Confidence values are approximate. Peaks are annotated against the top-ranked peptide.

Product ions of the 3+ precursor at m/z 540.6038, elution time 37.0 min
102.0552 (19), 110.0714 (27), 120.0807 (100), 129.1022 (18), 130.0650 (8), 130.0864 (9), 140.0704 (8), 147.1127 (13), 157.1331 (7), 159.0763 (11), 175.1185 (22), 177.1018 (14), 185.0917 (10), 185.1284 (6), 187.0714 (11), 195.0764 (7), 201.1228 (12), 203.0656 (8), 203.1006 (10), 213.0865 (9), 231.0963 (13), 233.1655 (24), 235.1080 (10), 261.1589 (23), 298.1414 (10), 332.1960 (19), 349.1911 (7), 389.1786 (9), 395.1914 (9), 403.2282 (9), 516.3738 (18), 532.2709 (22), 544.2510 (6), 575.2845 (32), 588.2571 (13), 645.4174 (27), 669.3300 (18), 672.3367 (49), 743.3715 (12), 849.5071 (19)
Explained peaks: imm E at 102.0552; imm F at 120.0807; y1-H2O+ at 129.1022; y1-NH3+ at 130.0864; y1+ at 147.1127; internal LA-CO at 157.1331; internal DA-CO at 159.0763; internal LA at 185.1284; internal DA at 187.0714; internal SD at 203.0656; internal TE-CO at 203.1006; internal TE-H2O at 213.0865; internal TE at 231.0963; a2+ at 233.1655; b2+ at 261.1589; internal PEA at 298.1414; b3+ at 332.1960; y3+ at 349.1911; internal APPE at 395.1914; y5+ at 575.2845; y6+ at 672.3367; y7+ at 743.3715
Rank 1: FLALTESDAPPEAMK
Certainty: 99%
Modified residues: none; Chemical formula: C72H114N16O24S; Calculated monoisotopic mass: 1618.7913 Da; Precursor mass error: -1.0 ppm; Explained intensity: 62%; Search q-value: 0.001; Neutral mass: 1618.790 Da; Residues whose order the peaks leave open: F1-L2, L4-D8, P11-E12, A13-M14

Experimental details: Sample organism: Prorocentrum donghaiense. Sample details: material: cells (field phytoplankton); setting: coastal sea, dinoflagellate bloom area; extract: tryptic peptides, high-pH reversed-phase fraction. Protease used: trypsin. Spectra from Q Exactive HF, fragmentation method HCD.